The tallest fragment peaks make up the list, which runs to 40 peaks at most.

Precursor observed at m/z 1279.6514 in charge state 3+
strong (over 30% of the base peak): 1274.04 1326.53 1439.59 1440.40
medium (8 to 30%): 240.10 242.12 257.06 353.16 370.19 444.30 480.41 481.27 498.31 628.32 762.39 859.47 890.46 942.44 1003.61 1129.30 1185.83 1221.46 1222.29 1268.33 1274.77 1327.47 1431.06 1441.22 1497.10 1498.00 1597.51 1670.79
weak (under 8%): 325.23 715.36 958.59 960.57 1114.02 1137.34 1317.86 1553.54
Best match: QQLQFSLDPEPIAINCTAFNHNGNLLVTGAADGVIR
Estimated probability: 0.90
Close rivals: n/a
Elemental formula: C168H266N48O53S
Calculated monoisotopic mass: 3835.9316 Da
Error: +0.2 ppm
Matched intensity: 63%
Cleavages seen: 13 of 35
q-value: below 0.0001
Protein: WD repeat-containing protein 91 (Wdr91, Q7TMQ7)
Species: Mus musculus
Measured neutral mass: 3835.932 Da
Residues whose order the peaks leave open: F5-S6, P9-E10, P11-I12, N15-L26, T28-D32, G33-R36
Ions assigned:
ion	m/z
y(4)	444.30
y(9)	859.47
y(10)	958.59
y(22) 2+	1129.30
y(23) 2+	1185.83
y(24) 2+	1221.46
y(26) 2+	1326.53
y(28) 2+	1439.59
y(29) 2+	1497.10
y(30) 2+	1553.54
y(32) 2+	1670.79
y(32) 3+	1114.02
b(2)	257.06
b(3)	370.19
b(4)	498.31
b(8)	960.57
b(2)-NH3	240.10
b(3)-NH3	353.16
b(4)-NH3	481.27
b(5)-NH3	628.32
b(8)-H2O	942.44
b(26)-H2O 2+ or y(28)-NH3 2+	1431.06
parent-H2O 3+	1274.04

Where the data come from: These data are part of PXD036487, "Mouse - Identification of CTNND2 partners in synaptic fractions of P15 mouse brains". Organism(s): Mus musculus. Conditions of this sample: strain: Swiss; material: brain synaptic membrane fraction; time: postnatal day 15. The proteins had been digested by trypsin. The spectra come from Orbitrap Fusion, and fragmentation was by HCD. Fragment tolerance: 0.5 m/z.